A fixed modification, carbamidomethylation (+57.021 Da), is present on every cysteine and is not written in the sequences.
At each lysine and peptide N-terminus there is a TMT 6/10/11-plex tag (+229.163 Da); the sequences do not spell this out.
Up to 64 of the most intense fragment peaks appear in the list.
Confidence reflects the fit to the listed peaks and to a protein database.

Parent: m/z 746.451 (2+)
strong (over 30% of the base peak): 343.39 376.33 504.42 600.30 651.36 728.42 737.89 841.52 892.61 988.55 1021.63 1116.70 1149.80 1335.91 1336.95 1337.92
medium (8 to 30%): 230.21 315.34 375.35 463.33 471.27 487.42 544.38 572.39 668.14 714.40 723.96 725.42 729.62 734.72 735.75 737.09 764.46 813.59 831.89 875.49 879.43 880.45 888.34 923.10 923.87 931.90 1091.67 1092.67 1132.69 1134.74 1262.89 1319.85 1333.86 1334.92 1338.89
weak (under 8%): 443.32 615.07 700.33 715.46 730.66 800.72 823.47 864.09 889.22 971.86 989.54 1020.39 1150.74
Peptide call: LQEQLFQK
Confidence: 0.99
Lower-ranked matches: n/a
Monoisotopic mass: 1490.8863 Da
Species: Paratrimastix pyriformis
Neutral mass: 1490.887 Da
Stretches of unproven order: none
What each peak is:
  376.33 y1
  504.42 y2
  651.36 y3
  764.46 y4
  892.61 y5
  1021.63 y6
  1149.80 y7
  343.39 b1
  471.27 b2
  600.30 b3
  728.42 b4
  841.52 b5
  988.55 b6
  1116.70 b7
  487.42 y2-NH3
  875.49 y5-NH3
  1132.69 y7-NH3
  823.47 b5-H2O
  315.34 a1
  443.32 a2
  572.39 a3
  700.33 a4
  737.89 parent-H2O²⁺
  989.54 b6 13C
  1150.74 y7 13C

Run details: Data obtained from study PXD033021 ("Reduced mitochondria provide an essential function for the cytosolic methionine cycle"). The biological source of the sample is Paratrimastix pyriformis. Proteolysis was carried out with trypsin. The spectra come from Orbitrap Fusion, and fragmentation was by CID. MS2 resolution: low (0.5 m/z tolerance).